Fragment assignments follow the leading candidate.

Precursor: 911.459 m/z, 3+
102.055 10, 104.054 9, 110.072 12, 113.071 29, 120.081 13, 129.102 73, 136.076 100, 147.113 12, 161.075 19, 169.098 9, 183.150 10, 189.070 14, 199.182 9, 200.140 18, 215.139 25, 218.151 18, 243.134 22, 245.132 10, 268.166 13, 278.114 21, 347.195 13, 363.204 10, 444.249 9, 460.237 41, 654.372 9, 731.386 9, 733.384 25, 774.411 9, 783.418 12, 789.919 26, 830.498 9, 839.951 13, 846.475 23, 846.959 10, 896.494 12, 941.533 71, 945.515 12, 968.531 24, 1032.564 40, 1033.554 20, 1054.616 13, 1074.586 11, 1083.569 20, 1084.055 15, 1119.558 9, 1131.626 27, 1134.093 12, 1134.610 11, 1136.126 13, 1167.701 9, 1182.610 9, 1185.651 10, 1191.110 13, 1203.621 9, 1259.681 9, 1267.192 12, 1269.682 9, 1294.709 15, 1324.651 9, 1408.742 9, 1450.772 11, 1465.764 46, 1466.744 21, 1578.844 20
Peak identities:
147.113 y1 +K
218.151 y2 +A
347.195 y3 +E
830.498 y7
945.515 y8 +D
1032.564 y9 +S
1131.626 y10 +V
1294.709 y11 +Y
1408.742 y12 +N
1465.764 y13 +G
733.384 y13^2
1578.844 y14 +L
789.919 y14^2
846.475 y15^2 +L
968.531 y17^2 +LM
1083.569 y19^2 +TE
1134.093 y20^2 +T
1191.110 y21^2 +N
189.070 b2 +GM
1324.651 b12
129.102 y1-H2O
1074.586 y19-H2O^2
1182.610 y21-NH3^2
161.075 a2
215.139 int. EL-CO
243.134 int. EL
245.132 int. LM
278.114 int. YN
102.055 imm(E)
104.054 imm(M)
136.076 imm(Y)
Match: GMYNTTELMLLGNYVSDEKLIEAK - firm, 99%
Modifications: none
Chemical formula: C120H194N28O40S2
Calculated mass: 2731.3449 Da
Bonds covered: 17 of 23
Source protein: Acyl-CoA synthetases (AMP-forming)/AMP-acid ligases II related protein (MMP0566, Q6LZQ8)
Protein positions: 160-183
Protein's organism: Methanococcus maripaludis
Neutral mass: 2731.355 Da
Stretches of unproven order: G1-M2, T6-E7, L8-M9, E18-I21
Probable second peptide in the scan: AKYVGLDAEETFKLLIPLGTIPESK [z=3] - b2 200.140, b3 363.204, y9 941.533, y10 1054.616, y11 1167.701

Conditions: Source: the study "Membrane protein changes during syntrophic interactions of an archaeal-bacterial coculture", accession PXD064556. Organisms in this study: Nitratidesulfovibrio vulgaris str. Hildenborough and Methanococcus maripaludis S2. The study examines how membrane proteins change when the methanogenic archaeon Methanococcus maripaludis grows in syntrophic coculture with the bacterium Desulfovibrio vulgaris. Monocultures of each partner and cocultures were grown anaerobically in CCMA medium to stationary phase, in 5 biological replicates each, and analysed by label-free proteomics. Sample conditions: treatment: monoculture; material: whole cells; medium: CCMA medium, anaerobic, 37 °C; time: stationary phase. Proteins were proteolysed with trypsin. Peptides were fragmented with HCD and the spectra were recorded on Orbitrap Exploris 480.